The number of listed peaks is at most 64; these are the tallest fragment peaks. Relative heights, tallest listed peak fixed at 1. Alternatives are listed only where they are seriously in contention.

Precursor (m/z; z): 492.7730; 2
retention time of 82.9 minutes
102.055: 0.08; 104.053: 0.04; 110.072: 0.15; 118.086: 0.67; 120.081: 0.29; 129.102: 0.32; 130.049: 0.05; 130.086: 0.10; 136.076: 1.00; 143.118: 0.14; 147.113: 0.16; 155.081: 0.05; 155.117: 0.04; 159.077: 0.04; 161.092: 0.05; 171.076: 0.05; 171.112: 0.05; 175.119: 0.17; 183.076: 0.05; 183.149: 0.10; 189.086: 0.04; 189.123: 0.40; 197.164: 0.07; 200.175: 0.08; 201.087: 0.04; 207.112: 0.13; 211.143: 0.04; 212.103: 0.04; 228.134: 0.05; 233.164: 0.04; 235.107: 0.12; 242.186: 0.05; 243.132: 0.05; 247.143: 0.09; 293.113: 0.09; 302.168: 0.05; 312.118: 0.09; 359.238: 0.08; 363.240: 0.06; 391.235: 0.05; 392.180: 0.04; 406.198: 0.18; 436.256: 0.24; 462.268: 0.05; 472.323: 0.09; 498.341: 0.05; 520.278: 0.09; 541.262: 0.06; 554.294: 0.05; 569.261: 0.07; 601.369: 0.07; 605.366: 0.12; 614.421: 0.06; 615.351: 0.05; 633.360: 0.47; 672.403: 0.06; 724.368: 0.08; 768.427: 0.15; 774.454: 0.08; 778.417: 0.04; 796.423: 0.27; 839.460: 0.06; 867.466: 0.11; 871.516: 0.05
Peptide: KVYELYAV
Confidence: 99%
Also possible: none in contention
Molecular formula: C48H73N9O13 | Organism: Mus musculus | Stretches of unproven order: K1-Y3
What each peak is:
102.055: 0.08 imm(E); 104.053: 0.04 n/a; 110.072: 0.15 n/a; 118.086: 0.67 y1+; 120.081: 0.29 n/a; 129.102: 0.32 n/a; 130.049: 0.05 n/a; 130.086: 0.10 n/a; 136.076: 1.00 imm(Y); 143.118: 0.14 n/a; 147.113: 0.16 n/a; 155.081: 0.05 n/a; 155.117: 0.04 n/a; 159.077: 0.04 n/a; 161.092: 0.05 n/a; 171.076: 0.05 n/a; 171.112: 0.05 y2-H2O+; 175.119: 0.17 n/a; 183.076: 0.05 n/a; 183.149: 0.10 n/a; 189.086: 0.04 n/a; 189.123: 0.40 y2+; 197.164: 0.07 n/a; 200.175: 0.08 a2+; 201.087: 0.04 n/a; 207.112: 0.13 internal YA-CO; 211.143: 0.04 b2-NH3+; 212.103: 0.04 n/a; 228.134: 0.05 n/a; 233.164: 0.04 n/a; 235.107: 0.12 internal YA; 242.186: 0.05 n/a; 243.132: 0.05 internal EL; 247.143: 0.09 n/a; 293.113: 0.09 internal YE; 302.168: 0.05 n/a; 312.118: 0.09 n/a; 359.238: 0.08 n/a; 363.240: 0.06 a3+; 391.235: 0.05 b3+; 392.180: 0.04 internal VYE; 406.198: 0.18 internal YEL; 436.256: 0.24 n/a; 462.268: 0.05 n/a; 472.323: 0.09 n/a; 498.341: 0.05 n/a; 520.278: 0.09 b4+; 541.262: 0.06 n/a; 554.294: 0.05 n/a; 569.261: 0.07 internal YELY; 601.369: 0.07 n/a; 605.366: 0.12 a5+; 614.421: 0.06 n/a; 615.351: 0.05 b5-H2O+; 633.360: 0.47 b5+; 672.403: 0.06 n/a; 724.368: 0.08 n/a; 768.427: 0.15 a6+; 774.454: 0.08 n/a; 778.417: 0.04 b6-H2O+; 796.423: 0.27 b6+; 839.460: 0.06 n/a; 867.466: 0.11 b7+; 871.516: 0.05 n/a

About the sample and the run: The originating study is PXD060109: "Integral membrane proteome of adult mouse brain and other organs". Species of origin: Mus musculus. Sample conditions: genotype: wild type; material: spleen; extract: integral membrane fraction (carbonate-extracted); time: adult. The peptides come from proteins digested with trypsin.